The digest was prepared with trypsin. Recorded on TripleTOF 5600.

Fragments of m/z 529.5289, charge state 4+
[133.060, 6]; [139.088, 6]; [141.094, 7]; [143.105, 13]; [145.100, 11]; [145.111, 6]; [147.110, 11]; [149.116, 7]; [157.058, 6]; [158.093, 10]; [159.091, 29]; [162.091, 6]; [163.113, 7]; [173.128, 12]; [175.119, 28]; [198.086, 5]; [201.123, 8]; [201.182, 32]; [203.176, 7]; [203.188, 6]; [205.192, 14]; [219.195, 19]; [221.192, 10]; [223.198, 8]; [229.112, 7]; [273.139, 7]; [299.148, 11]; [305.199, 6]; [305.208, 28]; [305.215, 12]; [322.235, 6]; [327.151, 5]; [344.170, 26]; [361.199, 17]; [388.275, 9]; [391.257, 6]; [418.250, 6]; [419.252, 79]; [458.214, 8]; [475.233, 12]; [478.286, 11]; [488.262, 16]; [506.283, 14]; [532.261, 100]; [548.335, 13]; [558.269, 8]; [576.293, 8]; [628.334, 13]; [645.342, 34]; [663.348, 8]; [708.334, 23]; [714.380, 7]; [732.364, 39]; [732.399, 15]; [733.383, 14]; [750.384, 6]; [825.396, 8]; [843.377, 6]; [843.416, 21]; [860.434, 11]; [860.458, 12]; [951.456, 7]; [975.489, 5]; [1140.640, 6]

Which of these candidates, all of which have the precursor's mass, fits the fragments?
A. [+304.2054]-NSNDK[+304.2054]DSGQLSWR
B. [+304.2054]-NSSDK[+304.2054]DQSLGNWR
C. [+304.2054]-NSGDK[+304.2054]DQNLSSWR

Chosen: B ([+304.2054]-NSSDK[+304.2054]DQSLGNWR).

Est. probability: 0.99
Annotation: y1-NH3 158.093, immonium W 159.091, internal SL-CO 173.128, y1 175.119, internal SL 201.123, intact tag 305.208, y2-NH3 344.170, y2 361.199, a1 391.257, b1 419.252, y3-NH3 458.214, y3 475.233, a2 478.286, b2 506.283, y4 532.261, b3-NH3 576.293, b6^2+ 628.334, y5 645.342, b4 708.334, y6 732.364, internal SDK[+304.2054]D 750.384, y7-NH3 843.416, y7 860.434, b5 1140.640